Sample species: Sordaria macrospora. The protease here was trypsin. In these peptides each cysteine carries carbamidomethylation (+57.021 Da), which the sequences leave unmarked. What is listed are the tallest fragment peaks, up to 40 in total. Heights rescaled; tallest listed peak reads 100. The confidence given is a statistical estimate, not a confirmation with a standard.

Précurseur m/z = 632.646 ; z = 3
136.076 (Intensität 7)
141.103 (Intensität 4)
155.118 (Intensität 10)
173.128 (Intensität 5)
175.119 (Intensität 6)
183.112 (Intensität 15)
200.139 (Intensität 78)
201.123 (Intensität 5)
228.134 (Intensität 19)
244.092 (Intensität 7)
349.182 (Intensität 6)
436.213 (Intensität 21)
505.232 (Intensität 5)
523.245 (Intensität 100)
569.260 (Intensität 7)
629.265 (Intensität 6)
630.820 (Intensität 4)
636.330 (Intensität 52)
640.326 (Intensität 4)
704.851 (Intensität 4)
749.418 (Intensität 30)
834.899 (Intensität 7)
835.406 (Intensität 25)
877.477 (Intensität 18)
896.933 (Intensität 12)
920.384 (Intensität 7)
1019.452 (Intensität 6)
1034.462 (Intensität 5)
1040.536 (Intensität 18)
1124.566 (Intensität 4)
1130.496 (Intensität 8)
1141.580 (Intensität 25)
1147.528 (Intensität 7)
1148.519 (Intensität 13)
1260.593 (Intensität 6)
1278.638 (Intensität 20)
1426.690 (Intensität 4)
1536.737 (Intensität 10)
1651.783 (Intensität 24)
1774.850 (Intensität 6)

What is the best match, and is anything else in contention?
NLDQFHTYQLLSSSSR
Certainty: 99%
Other candidates: nothing close

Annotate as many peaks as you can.
Y immonium (136.076), LS-CO internal (173.128), y1 (175.119), LS-H2O internal (183.112), a2 (200.139), LS internal (201.123), b2 (228.134), DQ internal (244.092), y3 (349.182), y4 (436.213), y5-H2O (505.232), y5 (523.245), y11-H2O^2 (630.820), y6 (636.330), y12-NH3^2 (704.851), y7 (749.418), y14^2 (834.899), y8 (877.477), b8 (1019.452), y9 (1040.536), y10-NH3 (1124.566), b9-NH3 (1130.496), y10 (1141.580), b10 (1260.593), y11 (1278.638), y13-NH3 (1536.737), y14-NH3 (1651.783)

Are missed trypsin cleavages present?
No missed sites.

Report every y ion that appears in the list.
y1, y3, y4, y5, y6, y7, y8, y9, y10, y11 and y14.

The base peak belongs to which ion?
m/z: 523.245 | Ion: y5 | Description: the last 5 residues (SSSSR), charge 1+